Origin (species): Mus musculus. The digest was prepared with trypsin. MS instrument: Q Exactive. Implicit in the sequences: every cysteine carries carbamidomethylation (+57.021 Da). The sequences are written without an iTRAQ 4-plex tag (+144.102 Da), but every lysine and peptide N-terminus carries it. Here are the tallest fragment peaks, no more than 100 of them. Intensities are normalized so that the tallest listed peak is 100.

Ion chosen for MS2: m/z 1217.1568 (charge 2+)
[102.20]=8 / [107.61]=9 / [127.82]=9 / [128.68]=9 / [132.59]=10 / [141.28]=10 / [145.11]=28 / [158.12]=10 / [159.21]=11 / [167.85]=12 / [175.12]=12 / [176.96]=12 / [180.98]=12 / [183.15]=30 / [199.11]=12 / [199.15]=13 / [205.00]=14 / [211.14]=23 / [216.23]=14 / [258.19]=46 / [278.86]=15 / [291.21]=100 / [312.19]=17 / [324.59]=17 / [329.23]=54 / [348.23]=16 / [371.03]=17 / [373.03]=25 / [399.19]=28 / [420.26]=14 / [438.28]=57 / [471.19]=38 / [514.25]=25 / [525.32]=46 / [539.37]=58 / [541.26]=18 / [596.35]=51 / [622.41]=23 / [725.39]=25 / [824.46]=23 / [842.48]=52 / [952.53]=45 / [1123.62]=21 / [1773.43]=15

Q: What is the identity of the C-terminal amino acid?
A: K, that is, lysine.

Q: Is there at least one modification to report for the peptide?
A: The answer is no.

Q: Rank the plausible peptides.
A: LAPITSDPTEAAAVGAVEASFK
Assignment confidence: almost certain
Other candidates: none in contention

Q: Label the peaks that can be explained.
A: 291.21: y1; 438.28: y2; 525.32: y3; 596.35: y4; 725.39: y5; 824.46: y6; 952.53: y8; 258.19: b1; 329.23: b2; 539.37: b4; 842.48: b7; 622.41: b5-H2O; 183.15: int. PI-CO; 199.11: int. PT; 211.14: int. PI; 312.19: int. PIT; 399.19: int. PTEA; 514.25: int. PITSD; 541.26: int. PTEAAA; 145.11: intact tag

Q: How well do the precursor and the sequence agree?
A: The error is -2.1 ppm, given a calculated m/z of 1217.1594.

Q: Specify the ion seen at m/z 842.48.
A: m/z 842.48 = b7; the first 7 residues (LAPITSD), charge 1+.